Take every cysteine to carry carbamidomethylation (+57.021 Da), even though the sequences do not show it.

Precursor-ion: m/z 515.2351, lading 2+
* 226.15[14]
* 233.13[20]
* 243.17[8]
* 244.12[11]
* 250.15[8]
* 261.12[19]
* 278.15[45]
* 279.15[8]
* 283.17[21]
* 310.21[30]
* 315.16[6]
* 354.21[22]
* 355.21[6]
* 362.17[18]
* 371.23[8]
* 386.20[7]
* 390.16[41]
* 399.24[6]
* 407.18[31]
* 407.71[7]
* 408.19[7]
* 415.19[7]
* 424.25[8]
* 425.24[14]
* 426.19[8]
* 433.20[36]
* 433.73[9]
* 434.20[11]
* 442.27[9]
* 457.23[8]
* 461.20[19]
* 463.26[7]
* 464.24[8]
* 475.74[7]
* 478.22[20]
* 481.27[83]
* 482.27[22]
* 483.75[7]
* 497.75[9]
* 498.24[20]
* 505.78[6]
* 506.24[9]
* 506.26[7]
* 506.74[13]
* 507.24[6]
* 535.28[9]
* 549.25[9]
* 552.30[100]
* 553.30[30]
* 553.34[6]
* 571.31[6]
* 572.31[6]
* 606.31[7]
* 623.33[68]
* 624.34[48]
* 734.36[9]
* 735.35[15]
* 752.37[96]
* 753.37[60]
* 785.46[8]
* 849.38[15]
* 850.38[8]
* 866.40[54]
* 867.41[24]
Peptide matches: {"YNEAAGNKY": "almost certain, 99%"}
Elemental formula: C45H64N12O16
Mass error: -0.7 ppm
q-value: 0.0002
Taxon: Homo sapiens
Measured neutral mass: 1028.456 Da
Residues the ladder does not order: K8-Y9
Peak identities: a2 at 250.15 | b2-NH3 at 261.12 | b2 at 278.15 | y2 at 310.21 | b3-NH3 at 390.16 | b3 at 407.18 | y3 at 424.25 | y8^2 at 433.73 | b4-NH3 at 461.20 | y4-H2O at 463.26 | y4-NH3 at 464.24 | b4 at 478.22 | y4 at 481.27 | y4 iso1 at 482.27 | parent-H2O^2 at 506.24 | y5-NH3 at 535.28 | b5 at 549.25 | y5 at 552.30 | y5 iso1 at 553.30 | y6 at 623.33 | y7-H2O at 734.36 | y7-NH3 at 735.35 | y7 at 752.37 | y7 iso1 at 753.37 | y8-NH3 at 849.38 | y8-NH3 iso1 at 850.38 | y8 at 866.40 | y8 iso1 at 867.41

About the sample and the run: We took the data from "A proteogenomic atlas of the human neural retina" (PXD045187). The sample comes from Homo sapiens. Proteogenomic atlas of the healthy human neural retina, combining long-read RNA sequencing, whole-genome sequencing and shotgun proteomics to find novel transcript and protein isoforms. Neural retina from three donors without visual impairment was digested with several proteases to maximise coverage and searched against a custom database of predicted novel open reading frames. Recorded for this sample: material: neural retina; clinical group: healthy (no visual impairment). Digested with chymotrypsin. Instrument | timsTOF Pro 2. Fragment tolerance: 0.5 m/z.